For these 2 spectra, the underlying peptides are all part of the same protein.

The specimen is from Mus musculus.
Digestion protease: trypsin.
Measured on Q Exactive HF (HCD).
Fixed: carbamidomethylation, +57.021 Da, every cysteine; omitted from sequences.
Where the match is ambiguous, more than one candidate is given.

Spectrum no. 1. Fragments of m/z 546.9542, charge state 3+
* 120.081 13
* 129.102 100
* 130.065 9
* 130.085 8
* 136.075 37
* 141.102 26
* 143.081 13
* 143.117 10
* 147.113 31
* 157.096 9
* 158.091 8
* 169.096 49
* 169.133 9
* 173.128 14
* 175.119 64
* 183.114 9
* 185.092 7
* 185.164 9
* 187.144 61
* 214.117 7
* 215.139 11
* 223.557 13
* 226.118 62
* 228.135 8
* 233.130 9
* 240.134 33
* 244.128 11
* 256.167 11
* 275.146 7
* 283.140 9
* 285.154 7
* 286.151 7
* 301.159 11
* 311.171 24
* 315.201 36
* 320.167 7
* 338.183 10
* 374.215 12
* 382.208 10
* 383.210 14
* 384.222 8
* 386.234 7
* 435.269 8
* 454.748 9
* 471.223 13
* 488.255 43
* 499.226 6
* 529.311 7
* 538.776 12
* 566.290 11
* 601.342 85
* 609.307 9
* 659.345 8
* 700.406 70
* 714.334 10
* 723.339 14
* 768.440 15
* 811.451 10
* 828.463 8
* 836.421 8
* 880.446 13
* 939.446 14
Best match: DKSPATGGPQVLNAQR (0.98)
Interpreted peaks: 158.091 -> y1-NH3, 175.119 -> y1, 226.118 -> b2-H2O, 244.128 -> b2, 283.140 -> GPQ internal, 286.151 -> y2-NH3, 374.215 -> y3, 382.208 -> GPQV internal, 384.222 -> KSPA internal, 454.748 -> y8-NH3(2+), 471.223 -> y4-NH3, 488.255 -> y4, 601.342 -> y5, 700.406 -> y6, 714.334 -> b8, 828.463 -> y7, 939.446 -> b10

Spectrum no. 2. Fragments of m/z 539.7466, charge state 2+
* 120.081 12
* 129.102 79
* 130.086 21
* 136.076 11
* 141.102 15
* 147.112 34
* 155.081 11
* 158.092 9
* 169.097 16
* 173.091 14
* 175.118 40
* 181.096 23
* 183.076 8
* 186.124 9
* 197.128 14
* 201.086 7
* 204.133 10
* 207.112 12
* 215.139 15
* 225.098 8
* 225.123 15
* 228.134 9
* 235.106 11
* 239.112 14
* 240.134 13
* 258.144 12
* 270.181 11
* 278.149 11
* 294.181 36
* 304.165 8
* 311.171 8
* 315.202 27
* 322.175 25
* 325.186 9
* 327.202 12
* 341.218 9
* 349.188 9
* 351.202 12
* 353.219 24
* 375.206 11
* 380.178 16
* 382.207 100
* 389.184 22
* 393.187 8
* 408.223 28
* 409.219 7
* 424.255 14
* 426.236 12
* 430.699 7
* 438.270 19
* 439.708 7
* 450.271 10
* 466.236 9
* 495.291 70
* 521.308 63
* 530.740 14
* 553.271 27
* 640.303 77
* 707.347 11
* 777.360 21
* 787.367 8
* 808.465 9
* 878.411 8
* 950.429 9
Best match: EATHSSGFSR (0.99)
Interpreted peaks: 120.081 -> imm(F), 158.092 -> y1-NH3, 173.091 -> a2, 175.118 -> y1, 183.076 -> b2-H2O, 201.086 -> b2, 380.178 -> y7-H2O(2+), 389.184 -> y7(2+), 409.219 -> y3, 430.699 -> y8-H2O(2+), 439.708 -> y8(2+), 466.236 -> y4, 530.740 -> prec-H2O(2+), 553.271 -> y5, 640.303 -> y6, 777.360 -> y7, 878.411 -> y8

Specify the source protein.
Mitotic checkpoint serine/threonine-protein kinase BUB1 beta (Bub1b, Q9Z1S0).

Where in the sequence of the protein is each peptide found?
DKSPATGGPQVLNAQR (533-548), EATHSSGFSR (667-676).

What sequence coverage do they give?
26 of the 1052 residues, or 2%.